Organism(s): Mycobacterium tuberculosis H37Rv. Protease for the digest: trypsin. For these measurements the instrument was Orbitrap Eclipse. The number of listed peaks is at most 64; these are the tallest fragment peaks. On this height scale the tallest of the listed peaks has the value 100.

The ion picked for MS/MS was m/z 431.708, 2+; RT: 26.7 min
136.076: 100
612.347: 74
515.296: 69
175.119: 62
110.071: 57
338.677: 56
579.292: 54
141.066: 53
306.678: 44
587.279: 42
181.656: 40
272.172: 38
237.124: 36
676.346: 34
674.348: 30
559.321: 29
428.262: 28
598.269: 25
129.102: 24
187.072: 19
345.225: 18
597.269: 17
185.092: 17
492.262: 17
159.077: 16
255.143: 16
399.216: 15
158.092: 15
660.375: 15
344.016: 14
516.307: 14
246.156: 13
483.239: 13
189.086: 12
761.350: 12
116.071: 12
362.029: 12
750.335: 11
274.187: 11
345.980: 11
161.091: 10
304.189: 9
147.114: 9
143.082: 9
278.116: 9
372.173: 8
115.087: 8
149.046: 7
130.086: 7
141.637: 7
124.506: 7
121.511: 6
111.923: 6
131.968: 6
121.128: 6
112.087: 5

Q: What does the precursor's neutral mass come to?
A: The m/z less the proton mass (1.00728), all multiplied by 2, is 861.401 Da.

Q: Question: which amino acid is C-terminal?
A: Residue: arginine (R).

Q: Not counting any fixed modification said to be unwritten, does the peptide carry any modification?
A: Yes, it carries oxidation on M5.

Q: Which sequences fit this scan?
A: ADPSM[Oxidation]GIR
How sure: secure, 99%

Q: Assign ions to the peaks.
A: y6-CH4SO at 612.347, y5-CH4SO at 515.296, y1 at 175.119, y6²⁺ at 338.677, y5 at 579.292, y6-CH4SO²⁺ at 306.678, y6 at 676.346, y4-CH4SO at 428.262, b2 at 187.072, y3 at 345.225, y4 at 492.262, a2 at 159.077, y1-NH3 at 158.092, imm. R-NH3 at 112.087